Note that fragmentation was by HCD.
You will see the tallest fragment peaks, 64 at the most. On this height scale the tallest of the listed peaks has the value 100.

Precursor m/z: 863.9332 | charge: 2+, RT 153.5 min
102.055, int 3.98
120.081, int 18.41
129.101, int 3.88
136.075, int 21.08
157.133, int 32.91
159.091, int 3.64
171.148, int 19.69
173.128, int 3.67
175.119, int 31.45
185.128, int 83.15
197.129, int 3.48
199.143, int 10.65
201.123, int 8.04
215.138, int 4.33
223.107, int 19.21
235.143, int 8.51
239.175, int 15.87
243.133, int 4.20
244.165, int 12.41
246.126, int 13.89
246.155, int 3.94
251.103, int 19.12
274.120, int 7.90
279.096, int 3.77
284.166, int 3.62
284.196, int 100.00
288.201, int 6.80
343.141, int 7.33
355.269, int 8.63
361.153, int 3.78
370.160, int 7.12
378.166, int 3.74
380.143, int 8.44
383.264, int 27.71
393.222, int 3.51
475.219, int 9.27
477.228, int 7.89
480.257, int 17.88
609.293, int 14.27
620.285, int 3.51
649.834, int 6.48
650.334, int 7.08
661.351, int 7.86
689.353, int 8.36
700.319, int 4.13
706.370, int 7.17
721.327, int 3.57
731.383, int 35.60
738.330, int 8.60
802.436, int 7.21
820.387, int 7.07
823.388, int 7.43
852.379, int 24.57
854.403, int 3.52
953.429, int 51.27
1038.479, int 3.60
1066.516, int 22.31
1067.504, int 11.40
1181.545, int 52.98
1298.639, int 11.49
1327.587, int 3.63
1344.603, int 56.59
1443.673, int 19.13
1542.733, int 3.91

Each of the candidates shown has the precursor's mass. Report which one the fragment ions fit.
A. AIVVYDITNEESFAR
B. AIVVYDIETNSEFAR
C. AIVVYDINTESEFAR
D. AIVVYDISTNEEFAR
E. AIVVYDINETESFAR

Candidate A. In terms of matched b and y ions, the counts are 18 for A, 15 for B, 16 for C, 14 for D and 16 for E.

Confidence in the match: 99%
Matched peaks: 102.055 [E immonium], 120.081 [F immonium], 136.075 [Y immonium], 157.133 [a2+], 171.148 [internal VV-CO], 175.119 [y1+], 185.128 [b2+], 197.129 [internal IT-H2O], 199.143 [internal VV], 215.138 [internal IT], 246.155 [y2+], 251.103 [internal YD-CO], 279.096 [internal YD], 284.196 [b3+], 355.269 [a4+], 378.166 [internal VYD], 383.264 [b4+], 393.222 [y3+], 477.228 [y8++], 480.257 [y4+], 609.293 [y5+], 661.351 [b6+], 721.327 [y6-NH3+], 738.330 [y6+], 852.379 [y7+], 953.429 [y8+], 1066.516 [y9+], 1181.545 [y10+], 1327.587 [y11-NH3+], 1344.603 [y11+], 1443.673 [y12+], 1542.733 [y13+]